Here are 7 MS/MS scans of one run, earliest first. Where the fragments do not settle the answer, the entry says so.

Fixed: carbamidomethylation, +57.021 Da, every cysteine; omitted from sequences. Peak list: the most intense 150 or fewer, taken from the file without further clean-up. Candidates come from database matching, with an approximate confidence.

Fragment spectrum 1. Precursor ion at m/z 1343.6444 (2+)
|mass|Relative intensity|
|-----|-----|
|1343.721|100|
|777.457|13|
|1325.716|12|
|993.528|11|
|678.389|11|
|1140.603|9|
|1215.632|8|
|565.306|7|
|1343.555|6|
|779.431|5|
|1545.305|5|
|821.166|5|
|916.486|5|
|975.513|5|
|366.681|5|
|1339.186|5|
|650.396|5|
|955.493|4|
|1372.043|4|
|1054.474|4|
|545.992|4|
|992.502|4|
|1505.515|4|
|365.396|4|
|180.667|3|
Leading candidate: no confident match
Precursor neutral mass: 2685.274 Da

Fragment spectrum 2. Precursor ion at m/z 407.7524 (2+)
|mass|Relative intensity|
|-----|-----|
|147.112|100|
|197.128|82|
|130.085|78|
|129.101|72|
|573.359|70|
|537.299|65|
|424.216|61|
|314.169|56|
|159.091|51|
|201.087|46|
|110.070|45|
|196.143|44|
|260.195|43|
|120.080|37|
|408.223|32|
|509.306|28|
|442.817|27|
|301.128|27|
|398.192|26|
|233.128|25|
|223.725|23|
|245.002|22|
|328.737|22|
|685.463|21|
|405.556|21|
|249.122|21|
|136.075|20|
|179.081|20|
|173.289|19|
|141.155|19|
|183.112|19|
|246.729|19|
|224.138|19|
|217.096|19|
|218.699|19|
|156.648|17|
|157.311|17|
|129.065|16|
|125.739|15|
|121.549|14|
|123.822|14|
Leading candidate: unidentified
Precursor neutral mass: 813.490 Da

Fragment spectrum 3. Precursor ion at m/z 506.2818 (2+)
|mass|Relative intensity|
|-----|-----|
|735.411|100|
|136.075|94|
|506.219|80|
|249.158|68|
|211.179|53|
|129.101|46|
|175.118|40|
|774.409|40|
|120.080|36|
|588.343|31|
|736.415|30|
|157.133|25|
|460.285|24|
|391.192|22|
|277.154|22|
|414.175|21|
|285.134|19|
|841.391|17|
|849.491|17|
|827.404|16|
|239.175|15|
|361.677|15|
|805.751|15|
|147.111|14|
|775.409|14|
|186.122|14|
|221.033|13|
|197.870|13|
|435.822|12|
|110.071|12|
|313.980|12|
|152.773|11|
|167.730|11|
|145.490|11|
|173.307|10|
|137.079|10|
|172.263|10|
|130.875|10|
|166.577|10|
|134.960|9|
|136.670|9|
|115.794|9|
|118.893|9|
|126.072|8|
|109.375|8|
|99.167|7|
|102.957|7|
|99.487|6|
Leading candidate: YLFQTLAR, likely, 70%; else other, long shot, 30%
Precursor neutral mass: 1010.549 Da
Ion assignments: y1 175.118; y4 460.285; y5 588.343; y6 735.411; b2 277.154; a2 249.158; imm. F 120.080; imm. Y 136.075; imm. Y isotope 137.079; y6 isotope 736.415

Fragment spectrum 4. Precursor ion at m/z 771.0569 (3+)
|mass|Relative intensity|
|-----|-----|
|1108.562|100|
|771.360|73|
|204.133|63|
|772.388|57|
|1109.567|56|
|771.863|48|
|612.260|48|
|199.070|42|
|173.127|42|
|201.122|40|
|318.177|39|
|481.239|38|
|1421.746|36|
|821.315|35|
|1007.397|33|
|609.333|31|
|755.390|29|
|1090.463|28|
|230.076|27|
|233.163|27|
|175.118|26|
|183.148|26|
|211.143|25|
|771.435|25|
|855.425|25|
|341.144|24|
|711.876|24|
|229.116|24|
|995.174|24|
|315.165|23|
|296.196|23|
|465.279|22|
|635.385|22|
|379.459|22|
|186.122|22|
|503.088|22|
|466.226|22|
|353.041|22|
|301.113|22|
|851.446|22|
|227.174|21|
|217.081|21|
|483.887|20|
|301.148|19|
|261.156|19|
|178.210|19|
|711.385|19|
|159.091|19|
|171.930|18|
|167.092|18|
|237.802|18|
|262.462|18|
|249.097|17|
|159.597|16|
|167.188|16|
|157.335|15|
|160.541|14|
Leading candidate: ESLDNAFISIIAQHYKYNGK, very likely, 90%
Protein: Uncharacterized protein (Fjoh_0411, A5FMX9)
Precursor neutral mass: 2310.149 Da
Residues whose order the peaks leave open: E1-S2, L3-I8, S9-I11, A12-Y15, G19-K20
Ion assignments: y2 204.133; y3 318.177; y4 481.239; y5 609.333; y9 1108.562; y12 1421.746; y12^2 711.385; b2 217.081; y2-H2O 186.122; y3-NH3 301.148; b2-H2O 199.070; b6-H2O 612.260; DNA internal 301.113; y9 isotope 1109.567

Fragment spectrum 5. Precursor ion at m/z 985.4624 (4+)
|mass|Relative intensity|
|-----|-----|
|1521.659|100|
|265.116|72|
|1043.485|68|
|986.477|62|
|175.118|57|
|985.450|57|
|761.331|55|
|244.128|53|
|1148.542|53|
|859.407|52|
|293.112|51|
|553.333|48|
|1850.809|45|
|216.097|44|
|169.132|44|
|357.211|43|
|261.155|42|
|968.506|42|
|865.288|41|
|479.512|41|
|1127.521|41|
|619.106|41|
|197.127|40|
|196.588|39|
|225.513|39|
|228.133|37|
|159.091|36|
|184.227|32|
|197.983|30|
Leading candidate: KDPVLSYEESLSQAENTSVQLVSFEDGHMSQIENK, toss-up, 60%; else other, toss-up, 40%
Precursor neutral mass: 3937.820 Da
Ion assignments: y2 261.155; y9 1043.485; y13 1521.659; y13^2 761.331; b2 244.128; b5 553.333; b10 1148.542

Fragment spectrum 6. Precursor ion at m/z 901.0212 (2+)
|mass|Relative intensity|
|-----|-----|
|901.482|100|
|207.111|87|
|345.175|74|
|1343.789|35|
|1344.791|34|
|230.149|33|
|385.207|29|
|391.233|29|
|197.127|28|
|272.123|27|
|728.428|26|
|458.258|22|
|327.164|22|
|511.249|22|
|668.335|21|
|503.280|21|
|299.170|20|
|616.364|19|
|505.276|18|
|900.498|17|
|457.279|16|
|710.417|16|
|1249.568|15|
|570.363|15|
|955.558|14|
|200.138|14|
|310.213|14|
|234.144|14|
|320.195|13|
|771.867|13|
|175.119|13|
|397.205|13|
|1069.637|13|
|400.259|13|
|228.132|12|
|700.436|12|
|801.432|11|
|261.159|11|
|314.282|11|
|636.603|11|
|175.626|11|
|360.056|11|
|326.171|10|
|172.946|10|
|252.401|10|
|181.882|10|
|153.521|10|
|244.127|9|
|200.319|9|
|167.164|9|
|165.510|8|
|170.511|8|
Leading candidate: TKDIPVIFLSALNIEK, very likely, 90%
Protein: histidine kinase (Fjoh_3355, A5FEK5)
Precursor neutral mass: 1800.028 Da
Residues whose order the peaks leave open: T1-K2, P5-A11, N13-K16
Ion assignments: y4 503.280; y5 616.364; y12 1343.789; b2 230.149; b3 345.175; b4 458.258; b3-H2O 327.164; ALN internal 299.170; IPV internal 310.213; DIP internal 326.171; PVIF internal 457.279; PVIFL internal 570.363; y12 isotope 1344.791

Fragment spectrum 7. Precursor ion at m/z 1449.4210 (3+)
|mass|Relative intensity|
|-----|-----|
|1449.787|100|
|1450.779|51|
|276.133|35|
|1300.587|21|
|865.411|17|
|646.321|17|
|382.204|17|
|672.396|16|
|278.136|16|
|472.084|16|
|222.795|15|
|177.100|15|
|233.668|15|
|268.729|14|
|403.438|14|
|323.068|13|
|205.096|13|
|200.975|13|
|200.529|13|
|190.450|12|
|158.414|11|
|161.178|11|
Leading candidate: not identified
Precursor neutral mass: 4345.241 Da

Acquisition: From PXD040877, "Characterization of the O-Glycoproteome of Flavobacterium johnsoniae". Sampled organism(s): Flavobacterium johnsoniae UW101. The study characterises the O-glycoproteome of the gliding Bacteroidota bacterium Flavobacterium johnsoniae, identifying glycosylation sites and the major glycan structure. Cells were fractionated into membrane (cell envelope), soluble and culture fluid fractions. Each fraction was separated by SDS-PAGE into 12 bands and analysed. Conditions of this sample: strain: UW101; material: soluble fraction; extract: SDS-PAGE gel bands, trypsin digest. Proteins were proteolysed with trypsin. For these measurements the instrument was Orbitrap Fusion Lumos.